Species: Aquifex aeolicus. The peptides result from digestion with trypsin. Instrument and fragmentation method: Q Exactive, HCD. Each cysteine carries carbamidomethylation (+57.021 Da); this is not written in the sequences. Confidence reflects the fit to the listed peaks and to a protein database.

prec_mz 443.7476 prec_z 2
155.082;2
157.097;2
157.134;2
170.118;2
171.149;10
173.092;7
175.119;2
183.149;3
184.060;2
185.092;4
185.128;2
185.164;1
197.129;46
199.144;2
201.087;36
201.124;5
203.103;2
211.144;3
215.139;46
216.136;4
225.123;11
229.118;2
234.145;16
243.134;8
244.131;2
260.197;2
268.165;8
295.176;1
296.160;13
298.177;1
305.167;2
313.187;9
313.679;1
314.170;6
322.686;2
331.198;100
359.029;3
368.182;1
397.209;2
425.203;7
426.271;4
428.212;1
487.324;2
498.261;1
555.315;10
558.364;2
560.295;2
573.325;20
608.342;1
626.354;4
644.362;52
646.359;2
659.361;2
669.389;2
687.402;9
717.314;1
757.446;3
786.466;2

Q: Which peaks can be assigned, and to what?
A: 234.15 (y2 +SK), 331.20 (y3 +P), 573.33 (y5 +EL), 644.36 (y6 +A), 322.69 (y6++), 757.45 (y7 +L), 243.13 (b2 +EL), 314.17 (b3 +A), 216.14 (y2-H2O), 313.19 (y3-H2O), 426.27 (y4-H2O), 555.32 (y5-H2O), 626.35 (y6-H2O), 313.68 (y6-H2O++), 225.12 (b2-H2O), 296.16 (b3-H2O), 425.20 (b4-H2O), 215.14 (a2), 157.10 (int PS-CO), 157.13 (int LA-CO), 173.09 (int AE-CO), 183.15 (int LP-CO), 185.09 (int PS), 185.13 (int LA), 201.09 (int AE), 211.14 (int LP), 298.18 (int LPS)

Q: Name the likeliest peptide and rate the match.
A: ELAELPSK
Match confidence: 99%

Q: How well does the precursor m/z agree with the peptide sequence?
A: From the calculated m/z, 443.7477, an error of -0.1 ppm follows.

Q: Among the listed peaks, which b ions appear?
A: b2 and b3.